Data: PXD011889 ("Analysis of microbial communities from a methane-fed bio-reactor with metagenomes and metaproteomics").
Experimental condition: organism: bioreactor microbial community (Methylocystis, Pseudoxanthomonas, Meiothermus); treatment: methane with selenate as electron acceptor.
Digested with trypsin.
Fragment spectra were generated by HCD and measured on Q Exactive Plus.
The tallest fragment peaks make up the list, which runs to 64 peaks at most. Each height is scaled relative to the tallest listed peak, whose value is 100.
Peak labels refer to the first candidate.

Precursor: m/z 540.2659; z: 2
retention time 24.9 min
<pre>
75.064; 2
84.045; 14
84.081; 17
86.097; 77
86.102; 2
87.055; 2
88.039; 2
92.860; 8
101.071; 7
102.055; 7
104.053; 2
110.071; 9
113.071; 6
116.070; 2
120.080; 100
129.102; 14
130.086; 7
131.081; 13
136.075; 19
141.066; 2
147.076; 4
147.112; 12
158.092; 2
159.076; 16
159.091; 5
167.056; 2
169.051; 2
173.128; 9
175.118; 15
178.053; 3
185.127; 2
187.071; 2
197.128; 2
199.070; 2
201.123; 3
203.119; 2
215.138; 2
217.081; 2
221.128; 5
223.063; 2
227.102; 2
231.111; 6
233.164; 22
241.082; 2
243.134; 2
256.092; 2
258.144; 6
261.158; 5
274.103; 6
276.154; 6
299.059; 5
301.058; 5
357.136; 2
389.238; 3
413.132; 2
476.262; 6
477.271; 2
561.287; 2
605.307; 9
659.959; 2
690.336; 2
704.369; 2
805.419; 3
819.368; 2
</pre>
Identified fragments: 84.045 E-18 immonium, 84.081 K-17 immonium, 86.097 L/I immonium, 88.039 D immonium, 102.055 E immonium, 120.080 F immonium, 129.102 y1-18, 130.086 y1-17, 147.112 y1, 159.076 internal EG-28, 187.071 internal EG, 215.138 internal LE-28, 233.164 a2, 243.134 internal LE, 258.144 y2-18, 261.158 b2, 276.154 y2, 389.238 y3, 561.287 y5, 690.336 y6, 819.368 y7
Suggested sequence: FLEEGDIEK 98%
Modifications: none | Chemical formula: C48H74N10O18 | Error: -0.9 ppm | Share of listed intensity explained: 63% | Backbone bonds with an ion: 6 of 8 | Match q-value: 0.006 | From protein: Metalloprotease (LMG27198_12210, A0A9W6LRF5) | Location: 233-241 | Neutral mass: 1078.517 Da